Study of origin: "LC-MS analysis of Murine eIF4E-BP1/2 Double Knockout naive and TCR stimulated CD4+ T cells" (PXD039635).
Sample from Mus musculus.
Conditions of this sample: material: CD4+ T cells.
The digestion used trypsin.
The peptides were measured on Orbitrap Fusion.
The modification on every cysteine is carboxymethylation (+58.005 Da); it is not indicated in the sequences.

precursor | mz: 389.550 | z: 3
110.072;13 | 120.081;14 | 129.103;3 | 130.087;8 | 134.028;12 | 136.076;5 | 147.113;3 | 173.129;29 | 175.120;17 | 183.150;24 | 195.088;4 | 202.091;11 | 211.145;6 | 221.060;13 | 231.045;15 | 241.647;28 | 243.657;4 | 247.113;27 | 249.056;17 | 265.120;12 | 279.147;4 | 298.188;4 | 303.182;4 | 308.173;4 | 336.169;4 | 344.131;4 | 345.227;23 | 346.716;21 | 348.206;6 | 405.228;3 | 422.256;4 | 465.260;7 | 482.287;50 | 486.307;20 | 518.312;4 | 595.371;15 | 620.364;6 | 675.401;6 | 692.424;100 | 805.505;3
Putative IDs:
  LCSIPIHGIR: 99%
Formula: C51H87N15O14S
Theoretical neutral mass: 1165.6278 Da
Explained intensity: 74%
Bonds covered: 6 of 9
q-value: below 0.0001
Protein: Inositol monophosphatase 1 (Impa1, O55023)
Protein positions: 182-191
Precursor neutral mass: 1165.628 Da
Fragment annotation: y1 at 175.12, y3 at 345.23, y4 at 482.29, y4 2+ at 241.65, y5 at 595.37, y5 2+ at 298.19, y6 at 692.42, y6 2+ at 346.72, y7 at 805.51, y4-NH3 at 465.26, y6-NH3 at 675.40, b3-H2O at 344.13, a2 at 247.11, int(IP-CO) at 183.15, int(HG) at 195.09, int(IP) at 211.15, int(CS-CO) at 221.06, int(CS-H2O) at 231.05, int(CS) at 249.06, int(IHG) at 308.17, int(PIH) at 348.21, int(PIHG) at 405.23, int(PIHGI) at 518.31, immonium H at 110.07